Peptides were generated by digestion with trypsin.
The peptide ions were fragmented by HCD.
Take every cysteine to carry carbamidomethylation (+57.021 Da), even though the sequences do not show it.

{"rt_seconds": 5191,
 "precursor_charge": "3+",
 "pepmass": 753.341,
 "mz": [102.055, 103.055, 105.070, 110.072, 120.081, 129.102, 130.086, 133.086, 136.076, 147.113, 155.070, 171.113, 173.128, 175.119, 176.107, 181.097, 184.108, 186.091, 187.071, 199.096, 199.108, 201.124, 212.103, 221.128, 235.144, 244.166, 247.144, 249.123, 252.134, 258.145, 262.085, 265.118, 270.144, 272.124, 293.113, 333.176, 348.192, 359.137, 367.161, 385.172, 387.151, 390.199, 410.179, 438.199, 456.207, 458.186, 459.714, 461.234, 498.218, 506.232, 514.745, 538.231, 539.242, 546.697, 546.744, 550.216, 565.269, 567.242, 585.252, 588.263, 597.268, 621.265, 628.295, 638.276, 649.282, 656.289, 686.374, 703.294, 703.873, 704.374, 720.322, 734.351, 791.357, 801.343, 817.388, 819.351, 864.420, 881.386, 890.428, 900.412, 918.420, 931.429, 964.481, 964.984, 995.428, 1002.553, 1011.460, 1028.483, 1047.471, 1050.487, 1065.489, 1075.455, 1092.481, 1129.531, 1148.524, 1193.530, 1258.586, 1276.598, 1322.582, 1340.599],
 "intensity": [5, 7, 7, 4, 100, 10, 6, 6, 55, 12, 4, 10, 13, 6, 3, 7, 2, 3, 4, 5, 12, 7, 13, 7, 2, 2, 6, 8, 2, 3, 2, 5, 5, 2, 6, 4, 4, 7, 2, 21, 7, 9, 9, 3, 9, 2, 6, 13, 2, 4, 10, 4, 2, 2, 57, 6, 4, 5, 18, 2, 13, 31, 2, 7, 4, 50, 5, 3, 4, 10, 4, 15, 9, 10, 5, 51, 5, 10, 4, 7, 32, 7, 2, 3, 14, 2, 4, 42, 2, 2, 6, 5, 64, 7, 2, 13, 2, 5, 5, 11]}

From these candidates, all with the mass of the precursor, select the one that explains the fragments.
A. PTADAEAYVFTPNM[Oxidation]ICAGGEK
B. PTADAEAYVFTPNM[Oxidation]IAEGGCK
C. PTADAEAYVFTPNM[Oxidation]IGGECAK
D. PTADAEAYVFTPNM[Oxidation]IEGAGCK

A, that is, PTADAEAYVFTPNM[Oxidation]ICAGGEK.

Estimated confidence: 0.99
Assigned peaks:
- imm(E), 102.06
- imm(F), 120.08
- y1-H2O, 129.10
- y1-NH3, 130.09
- imm(Y), 136.08
- y1, 147.11
- a2, 171.11
- b2-H2O, 181.10
- int PN-CO, 184.11
- int AD, 187.07
- b2, 199.11
- int PN, 212.10
- int FT-CO, 221.13
- int VF, 247.14
- int FT, 249.12
- b3-H2O, 252.13
- y2-H2O, 258.15
- int NM[Oxidation], 262.09
- b3, 270.14
- int AEA, 272.12
- y3, 333.18
- int VFT, 348.19
- int PNM[Oxidation], 359.14
- b4-H2O, 367.16
- b4, 385.17
- int ADAE, 387.15
- y4, 390.20
- b5-H2O, 438.20
- b5, 456.21
- y5, 461.23
- y9^2, 498.22
- y10-CH4SO^2, 514.75
- y10-NH3^2, 538.23
- y10^2, 546.74
- y11-CH4SO^2, 565.27
- b6-H2O, 567.24
- b6, 585.25
- y11-H2O^2, 588.26
- y11^2, 597.27
- y6, 621.27
- a7, 628.30
- b7-H2O, 638.28
- b7, 656.29
- int PNM[Oxidation]ICA, 703.29
- y7, 734.35
- a8, 791.36
- b8-H2O, 801.34
- y8-CH4SO, 817.39
- b8, 819.35
- y8, 881.39
- a9, 890.43
- b9-H2O, 900.41
- b9, 918.42
- y9-CH4SO, 931.43
- y9, 995.43
- y10-CH4SO, 1028.48
- b10-H2O, 1047.47
- b10, 1065.49
- y10-NH3, 1075.46
- y10, 1092.48
- y11-CH4SO, 1129.53
- b11-H2O, 1148.52
- y11, 1193.53
- y12-CH4SO, 1276.60
- y12-H2O, 1322.58
- y12, 1340.60